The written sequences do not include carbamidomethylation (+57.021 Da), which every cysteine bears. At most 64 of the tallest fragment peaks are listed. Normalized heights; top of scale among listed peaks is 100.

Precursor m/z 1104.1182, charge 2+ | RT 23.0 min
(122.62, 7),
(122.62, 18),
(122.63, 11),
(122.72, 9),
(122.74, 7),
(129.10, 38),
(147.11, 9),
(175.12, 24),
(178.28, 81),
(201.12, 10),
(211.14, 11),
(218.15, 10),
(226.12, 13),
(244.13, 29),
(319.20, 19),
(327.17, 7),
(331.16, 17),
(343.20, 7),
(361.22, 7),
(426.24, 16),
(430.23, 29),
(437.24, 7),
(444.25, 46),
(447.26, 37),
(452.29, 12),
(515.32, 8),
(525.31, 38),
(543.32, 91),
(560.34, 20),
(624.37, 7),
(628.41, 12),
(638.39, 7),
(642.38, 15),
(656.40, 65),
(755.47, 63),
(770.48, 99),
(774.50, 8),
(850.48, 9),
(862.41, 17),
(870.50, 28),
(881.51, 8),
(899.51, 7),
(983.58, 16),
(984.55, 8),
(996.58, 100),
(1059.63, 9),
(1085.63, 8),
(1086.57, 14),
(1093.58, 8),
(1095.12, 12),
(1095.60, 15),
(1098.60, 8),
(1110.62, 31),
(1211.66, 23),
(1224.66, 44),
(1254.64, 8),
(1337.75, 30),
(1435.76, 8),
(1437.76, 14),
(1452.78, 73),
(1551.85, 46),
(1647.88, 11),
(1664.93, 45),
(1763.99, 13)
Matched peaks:
- y1 +K, 147.11
- y2 +A, 218.15
- y3 +T, 319.20
- y4 +Q, 447.26
- y5 +I, 560.34
- y7 +PL, 770.48
- y8 +E, 899.51
- y9 +P, 996.58
- y10 +N, 1110.62
- y11 +N, 1224.66
- y12 +I, 1337.75
- y13 +D, 1452.78
- y14 +V, 1551.85
- y15 +L, 1664.93
- y16 +V, 1763.99
- b2 +IS, 201.12
- b4 +DK, 444.25
- b5 +V, 543.32
- b6 +L, 656.40
- b7 +V, 755.47
- b8 +D, 870.50
- b9 +I, 983.58
- b11 +NN, 1211.66
- b13 +PE, 1437.76
- b15 +PL, 1647.88
- y1-H2O, 129.10
- y4-NH3, 430.23
- y8-H2O, 881.51
- y10-NH3, 1093.58
- y13-NH3, 1435.76
- b4-H2O, 426.24
- b5-H2O, 525.31
- b6-H2O, 638.39
- a5, 515.32
- a6, 628.41
- parent-H2O++, 1095.12
- parent-NH3++, 1095.60
- PL internal, 211.14
- DK internal, 244.13
- SDK internal, 331.16
- DKV internal, 343.20
- PEPL internal, 437.24
- PLIQ internal, 452.29
- PLIQTA internal, 624.37
Best hit: ISDKVLVDINNPEPLIQTAK
Estimated confidence: confident
Close rivals: none in contention
Modifications: none
Monoisotopic mass: 2206.2209 Da
Error: +0.4 ppm
Explained intensity: 81%
Protein: T-complex protein 1 subunit epsilon (Cct5, P80316)
Residues: 151-170
Measured neutral mass: 2206.222 Da
Order taken from the database: I1-S2, D3-K4, P14-L15

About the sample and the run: The sample originates from Mus musculus. The protease used was trypsin. MS instrument: LTQ Orbitrap Elite | fragmentation: HCD.